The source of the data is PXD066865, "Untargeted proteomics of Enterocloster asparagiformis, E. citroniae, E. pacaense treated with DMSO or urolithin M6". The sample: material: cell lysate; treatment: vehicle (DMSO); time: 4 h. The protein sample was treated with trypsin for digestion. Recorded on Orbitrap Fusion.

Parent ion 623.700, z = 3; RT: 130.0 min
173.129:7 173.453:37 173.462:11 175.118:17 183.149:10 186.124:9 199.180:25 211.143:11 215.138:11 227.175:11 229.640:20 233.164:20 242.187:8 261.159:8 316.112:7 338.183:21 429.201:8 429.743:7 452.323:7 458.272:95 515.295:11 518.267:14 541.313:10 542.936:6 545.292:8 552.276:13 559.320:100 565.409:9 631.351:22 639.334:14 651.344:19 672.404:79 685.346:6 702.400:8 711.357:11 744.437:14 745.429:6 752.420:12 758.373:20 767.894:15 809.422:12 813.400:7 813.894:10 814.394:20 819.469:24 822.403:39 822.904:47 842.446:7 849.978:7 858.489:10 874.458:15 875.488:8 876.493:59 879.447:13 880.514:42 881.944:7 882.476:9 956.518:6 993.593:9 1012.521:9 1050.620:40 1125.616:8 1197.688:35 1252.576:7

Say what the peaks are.
y1 175.118; y4 458.272; y4++ 229.640; y5 559.320; y6 672.404; y7 819.469; y8 876.493; b2 242.187; b4 452.323; b5 565.409; b8 880.514; b9 993.593; b10 1050.620; b11 1197.688; y5-H2O 541.313; y8-H2O 858.489; y8-H2O++ 429.743; int(LP-CO) 183.149; int(II-CO) 199.180; int(LP) 211.143; int(LT) 215.138; int(II) 227.175; int(FL-CO) 233.164; int(FL) 261.159; int(AED) 316.112; int(IAED) 429.201; int(PIIAED) 639.334

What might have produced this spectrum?
KLPIIAEDLGFLTPSVR
How sure: almost certain, 99%

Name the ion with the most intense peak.
m/z: 559.320 | Ion: y5 | Description: the last 5 residues (TPSVR), charge 1+

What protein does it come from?
4-alpha-glucanotransferase (malQ, C0D831, [Clostridium] asparagiforme), residues 352 to 368.